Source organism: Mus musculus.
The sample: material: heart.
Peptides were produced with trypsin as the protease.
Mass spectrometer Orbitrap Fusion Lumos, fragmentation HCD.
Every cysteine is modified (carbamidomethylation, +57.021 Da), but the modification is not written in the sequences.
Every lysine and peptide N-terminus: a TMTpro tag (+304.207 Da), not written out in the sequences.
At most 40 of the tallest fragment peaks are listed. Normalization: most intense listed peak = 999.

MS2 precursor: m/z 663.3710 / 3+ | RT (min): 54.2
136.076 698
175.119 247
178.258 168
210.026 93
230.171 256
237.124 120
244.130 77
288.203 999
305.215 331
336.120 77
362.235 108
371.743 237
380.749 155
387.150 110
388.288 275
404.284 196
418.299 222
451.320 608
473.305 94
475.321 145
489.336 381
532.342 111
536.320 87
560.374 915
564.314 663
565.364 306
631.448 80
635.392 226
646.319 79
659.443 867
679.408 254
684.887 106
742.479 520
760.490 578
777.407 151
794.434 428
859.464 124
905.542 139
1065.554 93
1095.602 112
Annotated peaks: 451.320 -> y1 +K, 565.364 -> y2 +N, 679.408 -> y3 +N, 794.434 -> y4 +D, 1065.554 -> y7 +N[+0.9840]GV, 418.299 -> b1 +L, 489.336 -> b2 +A, 560.374 -> b3 +A, 659.443 -> b4 +V, 760.490 -> b5 +T, 1095.602 -> b8 +YN[+0.9840]G, 777.407 -> y4-NH3, 742.479 -> b5-H2O, 905.542 -> b6-H2O, 631.448 -> a4, 336.120 -> internal YN[+0.9840]G, 387.150 -> internal N[+0.9840]GVD, 136.076 -> Y immonium, 305.215 -> cleaved tag
Putative peptide: LAAVTYN[+0.9840]GVDNNK (0.95)
Elemental formula: C75[13C]14H144N18[15N]4O28
Calculated mass: 1987.0872 Da
Backbone bonds with an ion: 11 of 12
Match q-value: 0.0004
Species: Mus musculus
Measured neutral mass: 1987.091 Da
Order taken from the database: N7-G8